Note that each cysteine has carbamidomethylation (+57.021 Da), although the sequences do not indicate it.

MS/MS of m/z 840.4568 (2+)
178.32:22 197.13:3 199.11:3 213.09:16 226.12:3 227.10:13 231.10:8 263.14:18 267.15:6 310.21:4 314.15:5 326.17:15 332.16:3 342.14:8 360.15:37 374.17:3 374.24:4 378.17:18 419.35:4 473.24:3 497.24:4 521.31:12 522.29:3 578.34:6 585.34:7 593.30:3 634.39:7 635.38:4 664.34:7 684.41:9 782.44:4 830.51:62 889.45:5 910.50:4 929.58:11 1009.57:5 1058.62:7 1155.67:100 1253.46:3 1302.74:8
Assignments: 374.24 (y3); 521.31 (y4); 634.39 (y5); 830.51 (y7); 929.58 (y8); 1058.62 (y9); 1155.67 (y10); 578.34 (y10 2+); 1302.74 (y11); 231.10 (b2); 378.17 (b3); 213.09 (b2-H2O); 360.15 (b3-H2O); 197.13 (internal VP); 199.11 (internal PE-CO); 227.10 (internal PE); 310.21 (internal PVI); 326.17 (internal PEV); 374.17 (internal FPE); 473.24 (internal FPEV); 522.29 (internal PEVPV); 585.34 (internal PVIFQ); 635.38 (internal PEVPVI); 684.41 (internal PVIFQV)
Possible peptides: {"ETFFPEVPVIFQVK": 0.99}
Modified residues: none
Precursor error: +1.2 ppm
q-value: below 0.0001
Observed mass: 1678.899 Da
Residues the ladder does not order: E1-T2, P8-V9, Q12-K14

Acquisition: Sample details: organism: Homo sapiens; method: Orbitrap Fusion Lumos, trypsin digest, EThcD. Proteolytic enzyme: trypsin. The method of fragmentation was HCD.